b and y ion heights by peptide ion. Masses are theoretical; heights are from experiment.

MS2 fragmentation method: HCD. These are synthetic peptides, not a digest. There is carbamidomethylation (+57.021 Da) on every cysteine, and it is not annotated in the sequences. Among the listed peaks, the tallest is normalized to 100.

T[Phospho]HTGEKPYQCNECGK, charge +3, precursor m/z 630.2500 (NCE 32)
147.113:13.0(y1) 204.134:24.0(y2) 319.080:6.0(b2) 364.165:29.0(y3) 448.173:4.0(y7^2+) 493.208:9.0(y4)
578.232:49.0(y9^2+) 607.250:19.0(y5) 642.279:12.0(y10^2+) 706.800:5.0(y11^2+) 735.311:33.0(y12^2+) 767.281:51.0(y6)
785.835:100.0(y13^2+) 854.364:5.0(y14^2+) 895.340:28.0(y7) 1058.403:15.0(y8) 1155.456:45.0(y9)

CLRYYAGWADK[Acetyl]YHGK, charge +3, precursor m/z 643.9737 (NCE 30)
147.113:11.0(y1) 204.134:17.0(y2) 297.147:2.0(b4^2+) 337.685:11.0(y5^2+) 341.193:23.0(y3) 378.679:2.0(b5^2+)
395.198:9.0(y6^2+) 414.197:2.0(b6^2+) 430.223:2.0(b3) 430.717:18.0(y7^2+) 504.257:17.0(y4) 523.756:11.0(y8^2+)
535.747:10.0(b8^2+) 552.267:10.0(y9^2+) 571.266:3.0(b9^2+) 593.286:9.0(b4) 674.362:19.0(y5) 756.350:17.0(b5)
789.389:60.0(y6) 827.387:27.0(b6) 860.426:80.0(y7) 884.408:100.0(b7) 1046.505:8.0(y8) 1070.488:22.0(b8)
1103.527:12.0(y9) 1174.564:2.0(y10) 1256.552:3.0(b10)

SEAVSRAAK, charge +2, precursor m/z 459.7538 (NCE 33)
147.113:12.0(y1) 217.082:61.0(b2) 218.150:3.0(y2) 288.119:25.0(b3) 289.187:2.0(y3) 316.198:4.0(y6^2+)
351.716:16.0(y7^2+) 387.187:1.0(b4) 416.238:7.0(y8^2+) 445.288:4.0(y4) 532.320:48.0(y5) 630.321:3.0(b6)
631.389:38.0(y6) 701.358:3.0(b7) 702.426:100.0(y7) 772.395:8.0(b8) 831.468:5.0(y8)

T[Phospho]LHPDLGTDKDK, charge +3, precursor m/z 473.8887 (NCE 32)
147.113:46.0(y1) 195.621:9.0(y3^2+) 253.134:8.0(y4^2+) 262.140:37.0(y2) 303.658:20.0(y5^2+) 332.169:29.0(y6^2+)
388.711:29.0(y7^2+) 390.235:37.0(y3) 494.751:93.0(y9^2+) 505.262:62.0(y4) 563.280:40.0(y10^2+) 606.309:59.0(y5)
663.331:100.0(y6) 776.415:39.0(y7) 891.442:29.0(y8) 988.495:51.0(y9)

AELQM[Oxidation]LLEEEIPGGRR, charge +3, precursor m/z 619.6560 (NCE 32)
175.119:12.0(y1) 201.087:77.0(b2) 271.662:28.0(y5^2+) 314.171:11.0(b3) 328.204:15.0(y6^2+) 392.725:9.0(y7^2+)
442.230:3.0(b4) 445.263:3.0(y4) 457.246:22.0(y8^2+) 521.767:38.0(y9^2+) 542.316:28.0(y5) 578.309:70.0(y10^2+)
589.265:3.0(b5) 634.852:85.0(y11^2+) 655.400:7.0(y6) 702.349:2.0(b6) 708.369:100.0(y12^2+) 772.398:58.0(y13^2+)
784.442:3.0(y7) 815.433:2.0(b7) 828.941:59.0(y14^2+) 893.462:6.0(y15^2+) 913.485:3.0(y8) 1042.528:2.0(y9)
1155.612:2.0(y10)